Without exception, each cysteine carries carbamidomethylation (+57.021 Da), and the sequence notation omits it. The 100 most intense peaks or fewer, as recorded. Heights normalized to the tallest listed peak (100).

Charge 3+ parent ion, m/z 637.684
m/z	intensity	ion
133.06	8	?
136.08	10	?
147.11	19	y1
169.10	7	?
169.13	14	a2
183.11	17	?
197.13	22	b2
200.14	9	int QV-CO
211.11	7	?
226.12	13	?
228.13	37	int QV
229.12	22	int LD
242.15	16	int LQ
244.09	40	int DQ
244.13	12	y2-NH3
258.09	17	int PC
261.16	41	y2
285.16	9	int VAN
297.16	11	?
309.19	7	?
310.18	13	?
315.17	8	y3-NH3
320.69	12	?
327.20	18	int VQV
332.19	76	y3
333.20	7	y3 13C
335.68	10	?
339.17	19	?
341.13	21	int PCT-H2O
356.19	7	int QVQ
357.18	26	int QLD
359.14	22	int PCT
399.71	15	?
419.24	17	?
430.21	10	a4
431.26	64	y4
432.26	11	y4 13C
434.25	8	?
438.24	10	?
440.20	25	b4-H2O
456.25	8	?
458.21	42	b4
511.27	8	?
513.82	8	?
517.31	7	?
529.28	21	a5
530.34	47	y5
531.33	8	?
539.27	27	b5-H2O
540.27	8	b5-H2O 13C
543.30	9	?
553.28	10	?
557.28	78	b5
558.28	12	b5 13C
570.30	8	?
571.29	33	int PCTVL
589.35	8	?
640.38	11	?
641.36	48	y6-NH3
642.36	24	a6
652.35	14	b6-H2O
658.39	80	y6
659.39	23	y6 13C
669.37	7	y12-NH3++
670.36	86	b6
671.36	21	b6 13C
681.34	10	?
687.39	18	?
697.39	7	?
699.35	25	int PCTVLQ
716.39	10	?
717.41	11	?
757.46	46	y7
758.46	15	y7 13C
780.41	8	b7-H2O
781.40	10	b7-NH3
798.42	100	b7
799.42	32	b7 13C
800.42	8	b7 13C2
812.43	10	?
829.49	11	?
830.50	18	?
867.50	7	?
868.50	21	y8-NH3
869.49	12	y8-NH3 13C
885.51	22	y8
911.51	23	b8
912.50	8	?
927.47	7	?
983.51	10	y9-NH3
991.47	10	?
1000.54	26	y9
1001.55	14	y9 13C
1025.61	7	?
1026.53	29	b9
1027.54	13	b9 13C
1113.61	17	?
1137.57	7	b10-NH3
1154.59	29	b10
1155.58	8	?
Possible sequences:
- VPCTVLQLDQVQVVANK (good, 85%)
- PVCTVLQLDQVQVVANK (speculative, 15%)
Chemical formula: C83H143N23O26S | Monoisotopic mass: 1910.0295 Da | Cleavages seen: 14 of 16 | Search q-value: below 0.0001 | Precursor neutral mass: 1910.030 Da | Order not shown by the fragments: V1-P2, C3-T4

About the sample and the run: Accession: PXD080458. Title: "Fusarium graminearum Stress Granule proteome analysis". This one is from Fusarium graminearum. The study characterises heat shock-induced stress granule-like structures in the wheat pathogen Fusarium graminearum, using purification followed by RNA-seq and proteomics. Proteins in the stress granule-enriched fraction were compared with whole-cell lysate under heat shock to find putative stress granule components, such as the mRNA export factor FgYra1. The proteins underwent trypsin digestion. Acquired on Q Exactive.